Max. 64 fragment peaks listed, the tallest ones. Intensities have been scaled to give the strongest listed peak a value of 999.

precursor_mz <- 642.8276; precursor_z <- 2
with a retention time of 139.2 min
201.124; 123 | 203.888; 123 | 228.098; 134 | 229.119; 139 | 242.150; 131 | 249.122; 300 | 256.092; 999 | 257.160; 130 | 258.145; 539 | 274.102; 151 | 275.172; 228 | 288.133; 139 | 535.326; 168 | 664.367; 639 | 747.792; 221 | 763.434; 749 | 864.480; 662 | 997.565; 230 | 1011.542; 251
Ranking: {"GSEFTVEFLQK": 0.99}
Mods: none | Error: +0.7 ppm | Share of listed intensity explained: 86% | Cleavages seen: 6 of 10 | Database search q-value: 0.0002 | Precursor neutral mass: 1283.641 Da | Residues whose order the peaks leave open: G1-E3, F8-L9, Q10-K11
Marked peaks: 275.17: y2, 535.33: y4, 664.37: y5, 763.43: y6, 864.48: y7, 1011.54: y8, 274.10: b3, 257.16: y2-H2O, 258.15: y2-NH3, 256.09: b3-H2O, 201.12: int. TV, 229.12: int. VE, 242.15: int. LQ, 249.12: int. FT

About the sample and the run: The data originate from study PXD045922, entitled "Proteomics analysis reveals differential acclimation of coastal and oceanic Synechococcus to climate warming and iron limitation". Experimental condition: organism: Synechococcus sp; material: cells; medium: Aquil synthetic seawater. Digestion enzyme: trypsin. The spectra were recorded on Q Exactive.